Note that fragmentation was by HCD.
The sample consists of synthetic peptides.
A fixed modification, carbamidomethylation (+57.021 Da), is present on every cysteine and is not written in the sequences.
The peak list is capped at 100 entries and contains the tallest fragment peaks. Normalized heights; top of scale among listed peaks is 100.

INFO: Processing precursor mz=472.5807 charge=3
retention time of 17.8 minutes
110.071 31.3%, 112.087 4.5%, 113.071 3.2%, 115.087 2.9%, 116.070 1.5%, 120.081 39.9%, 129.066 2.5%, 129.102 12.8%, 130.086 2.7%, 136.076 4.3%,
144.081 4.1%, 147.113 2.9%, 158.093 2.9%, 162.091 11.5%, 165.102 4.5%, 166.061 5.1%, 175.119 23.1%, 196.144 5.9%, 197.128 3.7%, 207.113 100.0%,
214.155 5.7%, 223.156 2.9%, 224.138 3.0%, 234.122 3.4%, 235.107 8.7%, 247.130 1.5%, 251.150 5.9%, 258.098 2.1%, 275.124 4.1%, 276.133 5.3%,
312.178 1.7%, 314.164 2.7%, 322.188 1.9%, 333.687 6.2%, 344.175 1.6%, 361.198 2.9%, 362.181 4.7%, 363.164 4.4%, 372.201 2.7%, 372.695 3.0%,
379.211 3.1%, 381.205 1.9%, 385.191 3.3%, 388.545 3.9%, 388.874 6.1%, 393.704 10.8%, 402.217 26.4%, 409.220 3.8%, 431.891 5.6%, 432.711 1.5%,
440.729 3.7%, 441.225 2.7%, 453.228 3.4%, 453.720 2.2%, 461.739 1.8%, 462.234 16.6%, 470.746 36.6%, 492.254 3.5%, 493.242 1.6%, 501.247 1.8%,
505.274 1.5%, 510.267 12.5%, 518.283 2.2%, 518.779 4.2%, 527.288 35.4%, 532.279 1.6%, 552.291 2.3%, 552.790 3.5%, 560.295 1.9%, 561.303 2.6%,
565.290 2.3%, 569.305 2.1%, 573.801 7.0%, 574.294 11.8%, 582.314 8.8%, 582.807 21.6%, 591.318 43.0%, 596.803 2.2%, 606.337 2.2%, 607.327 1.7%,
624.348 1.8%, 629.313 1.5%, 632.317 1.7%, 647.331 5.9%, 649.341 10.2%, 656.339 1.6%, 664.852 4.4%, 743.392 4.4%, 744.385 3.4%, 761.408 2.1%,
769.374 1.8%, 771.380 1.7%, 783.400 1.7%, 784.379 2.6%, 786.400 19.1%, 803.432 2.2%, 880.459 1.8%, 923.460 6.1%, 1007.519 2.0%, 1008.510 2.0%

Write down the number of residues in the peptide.
The peptide has 11 residues.

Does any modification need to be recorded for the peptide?
No reportable modification.

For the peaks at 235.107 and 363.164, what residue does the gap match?
Spacing 128.057 -> glutamine (Q), residue mass 128.059.

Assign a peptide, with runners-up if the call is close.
{"SFQIHHRTSFR": "secure"}

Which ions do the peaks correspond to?
110.07 is H immonium | 112.09 is R-NH3 immonium | 120.08 is F immonium | 158.09 is y1-NH3+ | 175.12 is y1+ | 207.11 is a2+ | 223.16 is int IH-CO | 235.11 is b2+ | 247.13 is int HH-CO | 251.15 is int IH | 275.12 is int HH | 276.13 is int FQ | 322.19 is y2+ | 333.69 is y5++ | 363.16 is b3+ | 379.21 is int QIH | 393.70 is y6-NH3++ | 402.22 is y6++ | 409.22 is y3+ | 461.74 is y7-H2O++ | 462.23 is y7-NH3++ | 470.75 is y7++ | 492.25 is y4-H2O+ | 493.24 is y4-NH3+ | 510.27 is y4+ | 518.28 is y8-H2O++ | 518.78 is y8-NH3++ | 527.29 is y8++ | 582.31 is y9-H2O++ | 582.81 is y9-NH3++ | 591.32 is y9++ | 649.34 is y5-NH3+ | 656.34 is y10-NH3++ | 664.85 is y10++ | 786.40 is y6-NH3+ | 803.43 is y6+ | 923.46 is y7-NH3+ | 1007.52 is b8+

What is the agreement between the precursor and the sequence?
The mass error is -1.1 ppm, as the calculated m/z is 472.5812.